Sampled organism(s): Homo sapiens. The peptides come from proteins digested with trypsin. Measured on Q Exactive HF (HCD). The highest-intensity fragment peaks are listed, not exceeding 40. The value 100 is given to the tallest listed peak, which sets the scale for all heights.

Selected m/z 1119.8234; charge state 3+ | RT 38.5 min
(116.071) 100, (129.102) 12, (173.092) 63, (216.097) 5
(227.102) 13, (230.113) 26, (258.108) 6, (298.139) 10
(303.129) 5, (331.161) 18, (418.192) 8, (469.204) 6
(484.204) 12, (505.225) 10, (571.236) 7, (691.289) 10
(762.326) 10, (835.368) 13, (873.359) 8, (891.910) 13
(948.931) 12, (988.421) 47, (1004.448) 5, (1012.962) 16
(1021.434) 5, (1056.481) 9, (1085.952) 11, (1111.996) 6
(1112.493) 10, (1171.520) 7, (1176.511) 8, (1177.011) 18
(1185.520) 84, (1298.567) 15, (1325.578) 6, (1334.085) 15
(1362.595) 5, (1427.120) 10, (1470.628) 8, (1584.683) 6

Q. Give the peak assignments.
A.
m/z 116.07: y1
m/z 173.09: y2
m/z 230.11: y3
m/z 331.16: y4
m/z 418.19: y5
m/z 505.23: y6
m/z 691.29: y8
m/z 762.33: y9
m/z 988.42: y11
m/z 835.37: b14²⁺
m/z 891.91: b15²⁺
m/z 948.93: b16²⁺
m/z 1012.96: b17²⁺
m/z 1056.48: b18²⁺
m/z 1185.52: b20²⁺
m/z 1298.57: b22²⁺
m/z 1334.09: b23²⁺
m/z 1362.60: b24²⁺
m/z 1427.12: b25²⁺
m/z 1470.63: b26²⁺
m/z 873.36: y10-H2O
m/z 1004.45: b17-NH3²⁺
m/z 1112.00: b19-H2O²⁺
m/z 1112.49: b19-NH3²⁺
m/z 1176.51: b20-H2O²⁺
m/z 1177.01: b20-NH3²⁺
m/z 1325.58: b23-NH3²⁺
m/z 1584.68: b29-NH3²⁺
m/z 216.10: internal QS
m/z 227.10: internal PE
m/z 258.11: internal QE
m/z 298.14: internal APE
m/z 303.13: internal STGG
m/z 469.20: internal PENQ
m/z 484.20: internal PEAGE
m/z 571.24: internal PEAGES

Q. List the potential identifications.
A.
1) KAPENQEEEEERAELNQSEEPEAGESSTGGP	firm

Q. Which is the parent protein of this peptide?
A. Advanced glycosylation end product-specific receptor (AGER, Q15109), residues 374 to 404.